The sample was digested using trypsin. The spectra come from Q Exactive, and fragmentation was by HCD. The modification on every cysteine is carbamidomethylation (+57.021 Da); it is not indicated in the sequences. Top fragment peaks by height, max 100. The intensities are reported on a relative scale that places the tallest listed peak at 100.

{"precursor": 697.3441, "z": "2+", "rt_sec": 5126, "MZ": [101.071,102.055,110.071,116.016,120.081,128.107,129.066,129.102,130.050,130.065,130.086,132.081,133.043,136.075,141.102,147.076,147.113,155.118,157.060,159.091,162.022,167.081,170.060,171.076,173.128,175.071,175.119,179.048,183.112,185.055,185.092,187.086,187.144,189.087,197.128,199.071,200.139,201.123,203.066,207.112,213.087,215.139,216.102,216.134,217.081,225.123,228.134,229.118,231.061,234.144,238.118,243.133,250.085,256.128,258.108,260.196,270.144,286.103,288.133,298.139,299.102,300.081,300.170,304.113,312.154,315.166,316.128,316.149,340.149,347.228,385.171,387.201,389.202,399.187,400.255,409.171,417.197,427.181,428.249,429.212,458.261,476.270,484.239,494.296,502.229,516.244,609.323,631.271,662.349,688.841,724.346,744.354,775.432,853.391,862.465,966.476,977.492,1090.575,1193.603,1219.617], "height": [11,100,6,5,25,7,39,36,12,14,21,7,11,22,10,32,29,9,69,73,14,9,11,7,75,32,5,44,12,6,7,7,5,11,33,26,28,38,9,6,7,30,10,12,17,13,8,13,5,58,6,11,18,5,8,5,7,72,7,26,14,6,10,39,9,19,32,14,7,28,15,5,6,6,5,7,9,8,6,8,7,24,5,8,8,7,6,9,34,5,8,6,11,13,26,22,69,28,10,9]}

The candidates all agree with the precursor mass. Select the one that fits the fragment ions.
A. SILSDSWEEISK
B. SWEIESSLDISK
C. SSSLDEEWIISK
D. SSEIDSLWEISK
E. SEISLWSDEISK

D fits best.

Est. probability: 0.99
Interpreted peaks:
- 102.055: Imm-E
- 129.102: y1-18
- 130.086: y1-17
- 147.076: a2
- 147.113: y1
- 157.060: b2-18
- 159.091: Imm-W
- 175.071: b2
- 216.134: y2-18
- 234.144: y2
- 286.103: b3-18
- 298.139: internal IDS-18
- 304.113: b3
- 316.149: internal IDS
- 347.228: y3
- 387.201: internal SLW
- 389.202: a4
- 399.187: b4-18
- 417.197: b4
- 429.212: internal LWE
- 458.261: y4-18
- 476.270: y4
- 502.229: internal DSLW
- 516.244: internal SLWE
- 662.349: y5
- 775.432: y6
- 862.465: y7
- 977.492: y8
- 1090.575: y9
- 1219.617: y10